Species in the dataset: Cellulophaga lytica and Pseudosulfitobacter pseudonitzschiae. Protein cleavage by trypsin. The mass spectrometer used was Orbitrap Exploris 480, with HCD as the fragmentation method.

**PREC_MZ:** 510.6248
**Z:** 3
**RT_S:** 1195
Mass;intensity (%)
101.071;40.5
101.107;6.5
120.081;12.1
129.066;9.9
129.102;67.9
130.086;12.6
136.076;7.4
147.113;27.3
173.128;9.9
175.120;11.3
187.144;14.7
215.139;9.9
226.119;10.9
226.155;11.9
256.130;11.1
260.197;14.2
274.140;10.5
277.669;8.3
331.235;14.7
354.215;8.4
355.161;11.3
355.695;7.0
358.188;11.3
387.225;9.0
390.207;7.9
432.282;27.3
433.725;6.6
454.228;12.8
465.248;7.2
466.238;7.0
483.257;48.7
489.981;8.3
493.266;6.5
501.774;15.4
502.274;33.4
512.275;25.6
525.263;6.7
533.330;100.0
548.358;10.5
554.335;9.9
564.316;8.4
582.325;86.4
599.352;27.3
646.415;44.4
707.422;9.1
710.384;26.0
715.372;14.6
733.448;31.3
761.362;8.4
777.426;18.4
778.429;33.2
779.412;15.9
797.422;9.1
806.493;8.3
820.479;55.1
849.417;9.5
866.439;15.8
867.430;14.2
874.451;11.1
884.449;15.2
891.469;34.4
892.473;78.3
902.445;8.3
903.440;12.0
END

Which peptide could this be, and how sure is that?
KPQEVQSSITTALK 0.99

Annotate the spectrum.
101.071 (imm(Q)); 101.107 (a1); 129.102 (y1-18); 130.086 (y1-17); 147.113 (y1); 187.144 (internal-IT-28); 215.139 (internal-IT); 226.119 (internal-PQ); 226.155 (b2); 256.130 (internal-TTA-18); 260.197 (y2); 274.140 (internal-TTA); 331.235 (y3); 354.215 (b3); 355.161 (internal-PQE); 355.695 (b6^2); 387.225 (internal-ITTA); 390.207 (b7-18^2); 432.282 (y4); 433.725 (b8-18^2); 454.228 (internal-PQEV); 465.248 (b4-18); 483.257 (b4); 533.330 (y5); 564.316 (b5-18); 582.325 (b5); 646.415 (y6); 710.384 (b6); 733.448 (y7); 779.412 (b7-18); 797.422 (b7); 820.479 (y8); 866.439 (b8-18); 867.430 (b8-17); 884.449 (b8)

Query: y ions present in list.
y1, y2, y3, y4, y5, y6, y7 and y8.

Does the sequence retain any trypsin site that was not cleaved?
No missed sites.